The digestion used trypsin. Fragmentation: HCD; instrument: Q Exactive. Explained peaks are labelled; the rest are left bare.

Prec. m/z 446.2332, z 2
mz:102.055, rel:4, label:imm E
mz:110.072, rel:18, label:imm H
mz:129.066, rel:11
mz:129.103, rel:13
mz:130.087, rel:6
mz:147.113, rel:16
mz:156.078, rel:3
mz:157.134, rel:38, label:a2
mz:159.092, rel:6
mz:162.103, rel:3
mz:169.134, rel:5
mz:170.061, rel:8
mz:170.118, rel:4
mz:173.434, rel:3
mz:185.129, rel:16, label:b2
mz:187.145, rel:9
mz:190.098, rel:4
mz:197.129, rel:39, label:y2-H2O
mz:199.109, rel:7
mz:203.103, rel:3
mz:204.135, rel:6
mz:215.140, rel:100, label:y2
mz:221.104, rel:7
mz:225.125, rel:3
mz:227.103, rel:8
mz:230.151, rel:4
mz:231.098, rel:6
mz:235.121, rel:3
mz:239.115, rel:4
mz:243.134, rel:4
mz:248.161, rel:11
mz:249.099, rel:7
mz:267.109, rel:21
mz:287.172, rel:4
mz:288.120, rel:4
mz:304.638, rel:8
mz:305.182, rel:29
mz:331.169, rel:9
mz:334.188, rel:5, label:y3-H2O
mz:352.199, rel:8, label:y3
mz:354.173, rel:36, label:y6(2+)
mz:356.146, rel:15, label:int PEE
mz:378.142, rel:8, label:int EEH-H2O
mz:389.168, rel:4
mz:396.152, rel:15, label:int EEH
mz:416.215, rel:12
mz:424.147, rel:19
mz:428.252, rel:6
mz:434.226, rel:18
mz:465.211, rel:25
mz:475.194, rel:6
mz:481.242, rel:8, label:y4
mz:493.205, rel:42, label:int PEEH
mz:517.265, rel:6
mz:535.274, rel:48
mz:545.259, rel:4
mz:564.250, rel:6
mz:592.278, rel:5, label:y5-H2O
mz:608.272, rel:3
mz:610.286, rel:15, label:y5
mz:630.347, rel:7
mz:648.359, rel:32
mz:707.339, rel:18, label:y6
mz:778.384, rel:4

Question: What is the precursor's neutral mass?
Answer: 890.452 Da, the result of (m/z minus 1.00728) times 2.

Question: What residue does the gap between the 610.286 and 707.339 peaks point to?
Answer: gap=97.053; residue=proline (P); residue mass=97.053

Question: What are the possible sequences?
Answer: {"IAPEEHPV": "high"}